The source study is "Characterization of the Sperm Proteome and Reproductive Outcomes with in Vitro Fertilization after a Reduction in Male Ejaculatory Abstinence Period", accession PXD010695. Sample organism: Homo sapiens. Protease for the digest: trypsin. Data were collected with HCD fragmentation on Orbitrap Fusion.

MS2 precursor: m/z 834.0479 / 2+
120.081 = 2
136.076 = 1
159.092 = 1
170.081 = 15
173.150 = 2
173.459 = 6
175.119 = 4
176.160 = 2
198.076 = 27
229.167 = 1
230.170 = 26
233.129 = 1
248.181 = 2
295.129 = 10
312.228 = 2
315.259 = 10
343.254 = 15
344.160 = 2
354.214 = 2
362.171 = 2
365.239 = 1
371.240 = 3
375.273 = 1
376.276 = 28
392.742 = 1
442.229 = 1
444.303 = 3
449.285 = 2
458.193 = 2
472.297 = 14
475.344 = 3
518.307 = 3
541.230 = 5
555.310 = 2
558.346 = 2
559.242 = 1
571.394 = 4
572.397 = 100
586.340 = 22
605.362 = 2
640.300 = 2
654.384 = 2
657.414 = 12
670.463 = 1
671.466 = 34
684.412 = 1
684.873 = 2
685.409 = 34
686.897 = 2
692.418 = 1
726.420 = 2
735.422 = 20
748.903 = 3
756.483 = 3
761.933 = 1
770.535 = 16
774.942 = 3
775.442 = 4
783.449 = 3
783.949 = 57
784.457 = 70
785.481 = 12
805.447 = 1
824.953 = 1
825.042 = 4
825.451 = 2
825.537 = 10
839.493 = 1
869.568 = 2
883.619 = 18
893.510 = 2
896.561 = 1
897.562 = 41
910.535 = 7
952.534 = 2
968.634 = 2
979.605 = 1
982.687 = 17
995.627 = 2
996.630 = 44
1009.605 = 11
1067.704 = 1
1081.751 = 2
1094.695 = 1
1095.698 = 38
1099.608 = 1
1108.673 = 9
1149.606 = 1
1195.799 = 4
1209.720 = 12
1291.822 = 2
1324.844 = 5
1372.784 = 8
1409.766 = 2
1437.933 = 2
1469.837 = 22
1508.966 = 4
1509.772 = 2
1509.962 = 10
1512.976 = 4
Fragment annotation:
y1 +K[TMT6plex]: 376.28
y2 +V: 475.34
y3 +P: 572.40
y4 +V: 671.47
y5 +V: 770.54
y6 +L: 883.62
y7 +V: 982.69
y8 +V: 1081.75
y9 +N: 1195.80
y10 +E: 1324.84
b1 +[TMT6plex]-I: 343.25
b2 +E: 472.30
b3 +N: 586.34
b4 +V: 685.41
b6 +VL: 897.56
b7 +V: 996.63
b8 +V: 1095.70
b10 +PV: 1291.82
b7-17: 979.61
a1: 315.26
a2: 444.30
a3: 558.35
a4: 657.41
a6: 869.57
a7: 968.63
a8: 1067.70
precursor-18(2+): 825.04
precursor-17(2+): 825.54
int VVL: 312.23
int ENVV: 442.23
whole tag: 230.17
Best hit: [TMT6plex]-IENVVLVVPVK[TMT6plex], 99%
Monoisotopic mass: 1666.0799 Da
Precursor error: +0.8 ppm
Matched intensity: 56%
Protein: Xaa-Pro aminopeptidase 1 (XPNPEP1, Q9NQW7)
Position in protein: 536-546
Protein's organism: Homo sapiens
Residues the ladder does not order: none